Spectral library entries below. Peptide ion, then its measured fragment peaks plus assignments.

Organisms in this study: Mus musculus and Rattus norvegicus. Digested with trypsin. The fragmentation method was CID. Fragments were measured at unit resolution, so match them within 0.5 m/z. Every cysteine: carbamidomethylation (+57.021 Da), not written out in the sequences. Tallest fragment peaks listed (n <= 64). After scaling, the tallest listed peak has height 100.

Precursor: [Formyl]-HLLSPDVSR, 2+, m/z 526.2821
166.0 14 b1
233.2 2
251.1 8 a2
261.1 15 b2-H2O
279.1 41 b2
313.9 3
346.2 2
361.2 22 y3
364.2 6 a3
374.2 9 b3-H2O
392.2 19 b3
410.5 2
423.8 5
425.8 2
439.9 2
443.3 4
448.7 9
451.4 3
454.5 2
461.3 18 b4-H2O
466.9 6
472.1 4
474.3 2
476.2 4 y4
479.3 19 b4
481.3 2
482.4 2
483.5 4
484.5 2
490.1 4
491.1 3
492.3 2
493.5 3
494.6 3
495.5 5
496.5 2
497.4 3
498.5 2
499.4 3
500.1 4
503.2 3
536.1 2
542.6 2
569.4 5
573.3 55 y5
574.4 2 y5 M+1
613.0 2
618.9 3
642.2 2
660.4 100 y6
661.5 2 y6 M+1
668.2 2
672.0 2
673.4 15 b6-H2O
680.6 2
686.5 3
691.3 5 b6
723.6 2
755.4 5 y7-H2O
772.5 2 b7-H2O
773.4 78 y7
886.5 11 y8
896.5 13
956.6 2
Confidence: 85%

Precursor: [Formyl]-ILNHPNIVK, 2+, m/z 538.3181
246.1 8 y2
281.1 8
283.1 7
325.3 7
326.5 5
354.3 7 y6++
394.2 7
402.8 7
406.6 5
411.3 14 y7++
419.9 34
424.3 8
425.3 7
435.8 10
442.4 6
456.2 5
459.3 5
460.2 5
461.3 12
462.1 5
464.3 12
467.8 9 y8++
473.4 5 y4
478.0 37
478.9 100
484.4 7
488.2 8
489.3 10 b4-NH3
490.2 9
492.3 7
494.3 6
499.6 8
500.4 5
503.3 9
504.9 19
506.2 30 b4
507.3 5 b4 M+1
509.2 5
510.3 12
511.4 11
570.4 86 y5
579.3 6
583.8 7
622.3 6
628.9 5
632.2 5
635.0 6
640.6 7
644.2 5
647.5 6
652.3 6
653.5 7
689.4 9 a6 or y6-H2O
692.6 7
707.5 28 y6
717.4 13 b6
748.7 9
749.7 10
812.4 5 b7-H2O
813.5 11 b7-NH3
821.6 17 y7
830.5 33 b7
912.5 9 b8-NH3
929.6 34 b8
Confidence: 90%